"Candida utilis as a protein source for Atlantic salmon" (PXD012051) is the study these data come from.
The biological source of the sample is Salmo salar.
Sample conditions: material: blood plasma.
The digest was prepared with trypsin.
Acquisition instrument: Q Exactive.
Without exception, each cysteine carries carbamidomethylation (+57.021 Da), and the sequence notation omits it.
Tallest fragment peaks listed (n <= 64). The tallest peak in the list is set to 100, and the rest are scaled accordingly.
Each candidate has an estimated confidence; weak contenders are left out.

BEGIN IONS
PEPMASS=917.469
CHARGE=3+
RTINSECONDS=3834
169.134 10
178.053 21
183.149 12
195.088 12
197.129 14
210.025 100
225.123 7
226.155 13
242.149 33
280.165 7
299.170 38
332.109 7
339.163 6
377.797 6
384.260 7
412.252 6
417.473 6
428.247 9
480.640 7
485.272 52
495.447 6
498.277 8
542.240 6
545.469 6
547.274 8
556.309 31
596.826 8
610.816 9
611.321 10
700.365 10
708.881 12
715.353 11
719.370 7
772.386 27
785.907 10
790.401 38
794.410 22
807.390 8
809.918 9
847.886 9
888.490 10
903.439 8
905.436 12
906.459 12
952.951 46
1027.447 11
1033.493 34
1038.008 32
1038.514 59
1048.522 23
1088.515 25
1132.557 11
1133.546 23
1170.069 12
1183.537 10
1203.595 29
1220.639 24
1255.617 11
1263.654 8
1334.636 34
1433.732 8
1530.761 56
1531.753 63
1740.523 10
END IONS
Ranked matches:
* LQGLKDQVNSHPVMAVQDAYAGPSPK (99%)
Molecular formula: C120H192N34O38S | Calculated mass: 2749.3857 Da | Matched intensity: 56%
Peak annotations: {"428.247": "y4", "485.272": "y5", "556.309": "y6", "719.370": "y7", "790.401": "y8", "905.436": "y9", "1033.493": "y10", "1132.557": "y11", "1203.595": "y12", "1334.636": "y13", "1530.761": "y15", "1048.522": "y20++", "1170.069": "y22++", "242.149": "b2", "299.170": "b3", "412.252": "b4", "1220.639": "b11", "610.816": "b11++", "708.881": "b13++", "809.918": "b15++", "1133.546": "b21++", "226.155": "y2-H2O", "772.386": "y8-H2O", "225.123": "b2-NH3", "700.365": "b13-NH3++", "384.260": "a4", "169.134": "internal PV-CO", "197.129": "internal PV", "339.163": "internal GPSP", "611.321": "b11++ isotope", "1531.753": "y15 isotope"}